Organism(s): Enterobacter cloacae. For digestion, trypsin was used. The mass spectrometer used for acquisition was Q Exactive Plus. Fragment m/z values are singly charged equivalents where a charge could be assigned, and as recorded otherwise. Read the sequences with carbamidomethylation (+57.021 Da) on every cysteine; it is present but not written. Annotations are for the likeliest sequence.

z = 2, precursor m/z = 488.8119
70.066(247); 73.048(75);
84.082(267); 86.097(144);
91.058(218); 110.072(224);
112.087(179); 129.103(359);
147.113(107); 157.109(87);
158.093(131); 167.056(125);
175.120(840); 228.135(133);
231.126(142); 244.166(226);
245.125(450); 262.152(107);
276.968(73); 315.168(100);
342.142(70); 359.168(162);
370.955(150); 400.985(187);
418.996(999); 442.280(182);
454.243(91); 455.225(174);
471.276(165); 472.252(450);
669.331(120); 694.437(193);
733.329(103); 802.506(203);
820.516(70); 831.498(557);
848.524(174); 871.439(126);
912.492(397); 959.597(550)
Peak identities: 175.12 = y1 +R, 442.28 = y4 +PVA, 848.52 = y7 +HLR, 802.51 = b7, 157.11 = y1-H2O, 158.09 = y1-NH3, 694.44 = y6-NH3, 831.50 = y7-NH3, 70.07 = immonium P, 84.08 = immonium K-NH3, 86.10 = immonium L/I, 110.07 = immonium H, 112.09 = immonium R-NH3
Suggested sequence: KHLRPVAR, probability 90%
PTMs: none; Mass error: +0.2 ppm; Bonds covered: 3 of 7; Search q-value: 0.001